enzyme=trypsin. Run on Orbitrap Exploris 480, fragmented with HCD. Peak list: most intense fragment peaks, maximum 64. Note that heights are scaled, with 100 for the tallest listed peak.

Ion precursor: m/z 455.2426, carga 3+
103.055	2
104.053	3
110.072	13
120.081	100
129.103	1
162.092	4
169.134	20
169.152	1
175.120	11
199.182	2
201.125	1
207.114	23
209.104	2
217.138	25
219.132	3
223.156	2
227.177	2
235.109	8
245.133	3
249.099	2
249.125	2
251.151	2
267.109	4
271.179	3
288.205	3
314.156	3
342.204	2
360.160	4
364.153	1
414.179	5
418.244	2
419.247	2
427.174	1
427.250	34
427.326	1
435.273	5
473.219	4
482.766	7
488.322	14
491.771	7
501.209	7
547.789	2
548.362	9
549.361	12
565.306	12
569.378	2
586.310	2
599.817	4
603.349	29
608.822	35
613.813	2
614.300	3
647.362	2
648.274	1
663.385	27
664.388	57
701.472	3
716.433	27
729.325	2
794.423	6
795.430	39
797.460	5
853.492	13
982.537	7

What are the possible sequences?
FSFEHIDSLLR (0.99)

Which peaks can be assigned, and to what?
175.120: y1
288.205: y2
488.322: y4
603.349: y5
716.433: y6
853.492: y7
427.250: y7^2
982.537: y8
491.771: y8^2
565.306: y9^2
608.822: y10^2
235.109: b2
648.274: b5
271.179: y2-NH3
418.244: y7-H2O^2
482.766: y8-H2O^2
599.817: y10-H2O^2
207.114: a2
199.182: internal-LL-CO
201.125: internal-SL
223.156: internal-HI-CO
227.177: internal-LL
249.099: internal-EH-H2O
251.151: internal-HI
267.109: internal-EH
364.153: internal-SFE
414.179: internal-FEH
501.209: internal-SFEH
110.072: Imm-H
120.081: Imm-F
Apparently also in the isolation window: IMDIFLR [z=2] - b2 245.133, b3 360.160, y3 435.273, y5 663.385, y6 794.423